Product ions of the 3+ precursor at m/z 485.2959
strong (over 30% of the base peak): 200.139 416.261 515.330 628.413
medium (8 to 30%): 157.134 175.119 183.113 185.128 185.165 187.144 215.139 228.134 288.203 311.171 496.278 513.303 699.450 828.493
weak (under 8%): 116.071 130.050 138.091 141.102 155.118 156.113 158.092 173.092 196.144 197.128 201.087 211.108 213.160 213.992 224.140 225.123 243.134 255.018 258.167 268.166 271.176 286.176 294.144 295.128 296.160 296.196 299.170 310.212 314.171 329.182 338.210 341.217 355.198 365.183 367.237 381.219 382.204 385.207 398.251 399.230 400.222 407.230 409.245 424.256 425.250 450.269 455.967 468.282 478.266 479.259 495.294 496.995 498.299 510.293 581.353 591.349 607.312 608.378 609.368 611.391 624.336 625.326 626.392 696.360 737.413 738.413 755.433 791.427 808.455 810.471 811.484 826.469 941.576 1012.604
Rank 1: NLTLALEALVQLR
Confidence: 0.99
Calculated mass: 1452.8664 Da
Precursor mass error: -0.4 ppm
Bond coverage: 10 of 12
Protein match: Alpha-1,3/1,6-mannosyltransferase ALG2 (ALG2, Q9H553)
Residues: 239-251
Taxon: Homo sapiens
Precursor neutral mass: 1452.866 Da
Residues the ladder does not order: N1-L2, L4-A5
Annotation: 157.134 is int(LA-CO), 158.092 is y1-NH3, 173.092 is int(EA-CO), 175.119 is y1, 185.128 is int(LA), 185.165 is int(LV-CO), 187.144 is int(LT-CO), 197.128 is int(LT-H2O), 200.139 is a2, 201.087 is int(EA), 211.108 is b2-NH3, 213.160 is int(LV), 215.139 is int(LT), 225.123 is int(LE-H2O), 228.134 is b2, 243.134 is int(LE), 258.167 is y4²⁺, 268.166 is int(TLA-H2O), 271.176 is y2-NH3, 286.176 is int(TLA), 288.203 is y2, 296.160 is int(ALE-H2O), 311.171 is b3-H2O, 314.171 is int(ALE), 329.182 is b3, 341.217 is int(LVQ), 385.207 is int(ALEA), 398.251 is y3-H2O, 416.261 is y3, 424.256 is b4-H2O, 495.294 is b5-H2O, 496.278 is b5-NH3, 498.299 is y4-NH3, 513.303 is b5, 515.330 is y4, 608.378 is b6-H2O, 611.391 is y5-NH3, 626.392 is b6, 628.413 is y5, 699.450 is y6, 737.413 is b7-H2O, 755.433 is b7, 808.455 is b8-H2O, 826.469 is b8, 828.493 is y7, 941.576 is y8

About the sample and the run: Material from Homo sapiens was analysed. Enzymatic digestion was performed using trypsin. Note that fragmentation was by HCD.